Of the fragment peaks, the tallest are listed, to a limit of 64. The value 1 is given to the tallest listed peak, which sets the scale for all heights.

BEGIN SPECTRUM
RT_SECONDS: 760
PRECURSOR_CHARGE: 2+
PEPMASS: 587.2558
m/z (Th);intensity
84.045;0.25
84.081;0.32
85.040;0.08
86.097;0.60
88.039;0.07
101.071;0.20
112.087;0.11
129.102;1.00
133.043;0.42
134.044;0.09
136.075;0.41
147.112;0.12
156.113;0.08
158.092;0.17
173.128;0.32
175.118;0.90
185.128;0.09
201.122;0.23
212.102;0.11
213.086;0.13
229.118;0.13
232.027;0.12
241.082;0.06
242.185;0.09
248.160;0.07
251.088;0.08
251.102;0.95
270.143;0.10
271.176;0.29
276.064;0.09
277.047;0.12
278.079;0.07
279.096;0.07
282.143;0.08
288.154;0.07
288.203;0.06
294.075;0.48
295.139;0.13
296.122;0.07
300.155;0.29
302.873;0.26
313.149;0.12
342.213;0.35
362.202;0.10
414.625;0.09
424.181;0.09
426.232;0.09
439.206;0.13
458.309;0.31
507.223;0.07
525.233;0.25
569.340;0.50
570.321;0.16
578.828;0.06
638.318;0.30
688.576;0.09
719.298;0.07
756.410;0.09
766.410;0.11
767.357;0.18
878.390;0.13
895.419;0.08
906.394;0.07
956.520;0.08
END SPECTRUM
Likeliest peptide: DYQELM(diox)NTK
Reliability: 0.75
Marked peaks: 147.112 = y1 | 248.160 = y2 | 362.202 = y3 | 525.233 = y4 | 638.318 = y5 | 767.357 = y6 | 895.419 = y7 | 279.096 = b2 | 129.102 = y1-H2O | 507.223 = y4-H2O | 878.390 = y7-NH3 | 439.206 = y7-H2O++ | 88.039 = a1 | 251.102 = a2 | 84.045 = immonium E-H2O | 84.081 = immonium K-NH3 | 86.097 = immonium L/I | 101.071 = immonium Q | 136.075 = immonium Y

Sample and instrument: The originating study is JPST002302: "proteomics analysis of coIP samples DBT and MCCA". The origin of the sample is Mus musculus. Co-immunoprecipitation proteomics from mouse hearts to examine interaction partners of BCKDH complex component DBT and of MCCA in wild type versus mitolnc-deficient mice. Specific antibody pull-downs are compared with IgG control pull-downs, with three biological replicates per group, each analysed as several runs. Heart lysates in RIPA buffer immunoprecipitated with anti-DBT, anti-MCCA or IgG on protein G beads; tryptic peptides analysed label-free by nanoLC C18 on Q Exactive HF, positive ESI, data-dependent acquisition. Recorded for this sample: genotype: wild type; treatment: IgG control pull-down. Digestion protease: trypsin. Dissociation method: HCD.